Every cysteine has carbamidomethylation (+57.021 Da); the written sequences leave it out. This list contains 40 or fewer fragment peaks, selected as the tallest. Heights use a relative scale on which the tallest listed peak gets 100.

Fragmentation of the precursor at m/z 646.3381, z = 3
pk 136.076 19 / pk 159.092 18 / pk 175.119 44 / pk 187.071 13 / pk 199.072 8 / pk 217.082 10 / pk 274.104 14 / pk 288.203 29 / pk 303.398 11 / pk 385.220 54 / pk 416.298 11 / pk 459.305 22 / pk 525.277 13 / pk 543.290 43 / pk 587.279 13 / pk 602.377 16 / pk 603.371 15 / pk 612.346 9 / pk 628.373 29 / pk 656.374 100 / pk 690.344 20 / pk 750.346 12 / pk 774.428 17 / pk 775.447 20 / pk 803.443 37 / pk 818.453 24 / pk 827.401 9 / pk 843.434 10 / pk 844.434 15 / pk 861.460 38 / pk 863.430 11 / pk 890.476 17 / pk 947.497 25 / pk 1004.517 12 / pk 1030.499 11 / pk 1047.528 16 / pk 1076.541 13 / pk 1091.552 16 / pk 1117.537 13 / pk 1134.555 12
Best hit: RIDGTIFSGESEWK[Carbamyl]LR
Reliability: likely, 80%
Observed mass: 1935.992 Da
Annotation:
pk 136.076 19 = ? / pk 159.092 18 = immonium W / pk 175.119 44 = y1 / pk 187.071 13 = internal GE / pk 199.072 8 = internal ES-18 / pk 217.082 10 = internal ES / pk 274.104 14 = internal DGT / pk 288.203 29 = y2 / pk 303.398 11 = ? / pk 385.220 54 = b3 / pk 416.298 11 = ? / pk 459.305 22 = y3 / pk 525.277 13 = b5-18 / pk 543.290 43 = b5 / pk 587.279 13 = ? / pk 602.377 16 = ? / pk 603.371 15 = ? / pk 612.346 9 = ? / pk 628.373 29 = ? / pk 656.374 100 = b6 / pk 690.344 20 = ? / pk 750.346 12 = ? / pk 774.428 17 = y5 / pk 775.447 20 = a7 / pk 803.443 37 = b7 / pk 818.453 24 = ? / pk 827.401 9 = ? / pk 843.434 10 = ? / pk 844.434 15 = y6-17 / pk 861.460 38 = y6 / pk 863.430 11 = ? / pk 890.476 17 = b8 / pk 947.497 25 = b9 / pk 1004.517 12 = ? / pk 1030.499 11 = y8-17 / pk 1047.528 16 = y8 / pk 1076.541 13 = b10 / pk 1091.552 16 = ? / pk 1117.537 13 = y9-17 / pk 1134.555 12 = y9

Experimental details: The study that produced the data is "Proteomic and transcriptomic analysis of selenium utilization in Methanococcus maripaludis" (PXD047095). Source species: Methanococcus maripaludis. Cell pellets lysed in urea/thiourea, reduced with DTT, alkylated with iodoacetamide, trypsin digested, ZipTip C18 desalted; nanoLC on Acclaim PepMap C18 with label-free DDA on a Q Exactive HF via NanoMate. Sample conditions: strain: JJ (DSM 2067); genome: CP026606; material: cells; medium: McSe medium. The peptides result from digestion with trypsin. The fragments were produced by HCD.